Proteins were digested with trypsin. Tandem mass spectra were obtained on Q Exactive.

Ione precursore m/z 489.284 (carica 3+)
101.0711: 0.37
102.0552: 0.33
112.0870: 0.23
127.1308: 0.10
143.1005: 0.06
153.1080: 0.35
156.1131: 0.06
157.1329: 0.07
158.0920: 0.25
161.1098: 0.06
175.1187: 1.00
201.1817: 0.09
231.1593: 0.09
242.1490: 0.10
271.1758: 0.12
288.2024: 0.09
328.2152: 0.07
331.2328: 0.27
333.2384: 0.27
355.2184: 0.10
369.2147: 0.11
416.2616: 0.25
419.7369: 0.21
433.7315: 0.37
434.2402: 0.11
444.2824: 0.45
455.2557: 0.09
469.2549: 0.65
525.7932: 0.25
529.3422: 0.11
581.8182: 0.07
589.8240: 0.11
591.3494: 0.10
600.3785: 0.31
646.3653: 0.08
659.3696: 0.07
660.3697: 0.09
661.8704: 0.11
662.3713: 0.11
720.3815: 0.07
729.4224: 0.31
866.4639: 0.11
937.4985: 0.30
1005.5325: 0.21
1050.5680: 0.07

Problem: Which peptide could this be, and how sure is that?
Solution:
1) [iTRAQ8plex]-RFEEAIQLR, probability 0.99

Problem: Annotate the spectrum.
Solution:
- y1, 175.1187
- y2, 288.2024
- y3, 416.2616
- y4, 529.3422
- y5, 600.3785
- y6, 729.4224
- y8, 1005.5325
- b1++, 231.1593
- b3++, 369.2147
- b4, 866.4639
- b4++, 433.7315
- b5, 937.4985
- b5++, 469.2549
- b6++, 525.7932
- b7++, 589.8240
- b8++, 646.3653
- y1-NH3, 158.0920
- y2-NH3, 271.1758
- b2-NH3, 591.3494
- int IQ, 242.1490
- imm. Q, 101.0711
- imm. E, 102.0552
- imm. R-NH3, 112.0870

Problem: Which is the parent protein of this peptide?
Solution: ATP-dependent 6-phosphofructokinase (PFK, A0A142G5I6), residues 366 to 374; the same sequence is also encoded elsewhere (other genes: 1).

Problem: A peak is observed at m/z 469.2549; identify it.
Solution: The signal at m/z 469.2549 is annotated b5++: the first 5 residues (RFEEA), charge 2+.

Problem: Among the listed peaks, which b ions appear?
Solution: b1, b3, b4, b5, b6, b7 and b8.